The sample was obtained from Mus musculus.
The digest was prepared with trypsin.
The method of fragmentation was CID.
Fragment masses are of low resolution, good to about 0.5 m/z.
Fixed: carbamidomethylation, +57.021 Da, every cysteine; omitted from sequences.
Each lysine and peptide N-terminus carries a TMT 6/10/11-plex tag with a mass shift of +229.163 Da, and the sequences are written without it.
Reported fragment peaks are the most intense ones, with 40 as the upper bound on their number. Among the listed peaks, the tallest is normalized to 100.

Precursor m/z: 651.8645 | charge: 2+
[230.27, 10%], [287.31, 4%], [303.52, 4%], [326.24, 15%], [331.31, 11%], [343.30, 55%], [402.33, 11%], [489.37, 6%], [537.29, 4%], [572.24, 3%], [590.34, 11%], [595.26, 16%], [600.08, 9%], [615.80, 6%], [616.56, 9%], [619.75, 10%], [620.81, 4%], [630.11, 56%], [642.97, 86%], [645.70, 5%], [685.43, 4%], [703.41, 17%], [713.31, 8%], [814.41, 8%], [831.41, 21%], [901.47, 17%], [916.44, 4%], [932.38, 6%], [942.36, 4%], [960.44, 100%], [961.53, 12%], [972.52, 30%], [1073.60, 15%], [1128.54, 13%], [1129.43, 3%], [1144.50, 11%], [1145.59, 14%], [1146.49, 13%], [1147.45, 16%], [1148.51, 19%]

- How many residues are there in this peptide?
  Number of residues: 10.

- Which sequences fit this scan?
  TASTIQEPAR, 99%

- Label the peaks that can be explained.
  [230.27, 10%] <none>, [287.31, 4%] <none>, [303.52, 4%] <none>, [326.24, 15%] <y3-NH3>, [331.31, 11%] <b1>, [343.30, 55%] <y3>, [402.33, 11%] <b2>, [489.37, 6%] <b3>, [537.29, 4%] <none>, [572.24, 3%] <b4-H2O>, [590.34, 11%] <b4>, [595.26, 16%] <none>, [600.08, 9%] <y5>, [615.80, 6%] <none>, [616.56, 9%] <none>, [619.75, 10%] <none>, [620.81, 4%] <none>, [630.11, 56%] <none>, [642.97, 86%] <precursor-H2O 2+>, [645.70, 5%] <none>, [685.43, 4%] <b5-H2O>, [703.41, 17%] <b5>, [713.31, 8%] <y6>, [814.41, 8%] <none>, [831.41, 21%] <b6>, [901.47, 17%] <y8>, [916.44, 4%] <none>, [932.38, 6%] <a7>, [942.36, 4%] <b7-H2O>, [960.44, 100%] <b7>, [961.53, 12%] <b7 13C>, [972.52, 30%] <y9>, [1073.60, 15%] <none>, [1128.54, 13%] <b9>, [1129.43, 3%] <b9 13C>, [1144.50, 11%] <none>, [1145.59, 14%] <none>, [1146.49, 13%] <none>, [1147.45, 16%] <none>, [1148.51, 19%] <none>

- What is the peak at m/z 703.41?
  m/z 703.41 is identified as b5, representing the first 5 residues (TASTI), charge 1+.

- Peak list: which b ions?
  b1, b2, b3, b4, b5, b6, b7 and b9.